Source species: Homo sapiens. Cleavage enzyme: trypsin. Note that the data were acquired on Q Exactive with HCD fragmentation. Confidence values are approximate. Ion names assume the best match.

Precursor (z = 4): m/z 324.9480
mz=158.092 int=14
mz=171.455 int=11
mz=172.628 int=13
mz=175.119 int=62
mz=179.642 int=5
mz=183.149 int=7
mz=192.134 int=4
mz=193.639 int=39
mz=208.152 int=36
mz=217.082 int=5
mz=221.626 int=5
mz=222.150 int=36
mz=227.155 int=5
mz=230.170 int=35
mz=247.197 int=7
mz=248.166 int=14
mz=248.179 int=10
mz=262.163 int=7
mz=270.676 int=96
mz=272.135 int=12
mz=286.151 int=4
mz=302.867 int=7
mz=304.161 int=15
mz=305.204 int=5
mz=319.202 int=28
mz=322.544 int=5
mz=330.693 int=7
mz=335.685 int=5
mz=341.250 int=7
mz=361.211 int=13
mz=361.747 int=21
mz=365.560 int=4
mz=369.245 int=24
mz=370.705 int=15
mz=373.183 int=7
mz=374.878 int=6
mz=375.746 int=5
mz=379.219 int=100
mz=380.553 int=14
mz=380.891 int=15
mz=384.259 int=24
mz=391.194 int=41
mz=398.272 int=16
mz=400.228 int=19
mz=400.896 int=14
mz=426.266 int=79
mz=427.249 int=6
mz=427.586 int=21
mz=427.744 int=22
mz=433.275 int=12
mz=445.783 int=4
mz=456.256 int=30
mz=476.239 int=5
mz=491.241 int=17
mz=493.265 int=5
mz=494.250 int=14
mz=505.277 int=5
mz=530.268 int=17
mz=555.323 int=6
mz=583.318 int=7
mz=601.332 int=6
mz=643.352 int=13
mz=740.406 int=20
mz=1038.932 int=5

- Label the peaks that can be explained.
  175.119 [y1 +R]; 304.161 [y2 +E]; 391.194 [y3 +S]; 330.693 [y5^2 +LR]; 379.219 [y6^2 +P]; 427.744 [y7^2 +P]; 456.256 [y8^2 +G]; 193.639 [b1^2 +[TMT6plex]-R]; 222.150 [b2^2 +G]; 270.676 [b3^2 +P]; 319.202 [b4^2 +P]; 375.746 [b5^2 +L]; 302.867 [b6^3 +R]; 158.092 [y1-NH3]; 286.151 [y2-H2O]; 373.183 [y3-H2O]; 530.268 [y4-NH3]; 643.352 [y5-NH3]; 740.406 [y6-NH3]; 370.705 [y6-NH3^2]; 426.266 [b2-NH3]; 262.163 [b3-NH3^2]; 217.082 [SE internal]; 583.318 [PLRSE internal]; 230.170 [tag ion]

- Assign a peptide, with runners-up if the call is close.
  [TMT6plex]-RGPPLRSER (confidence 0.99)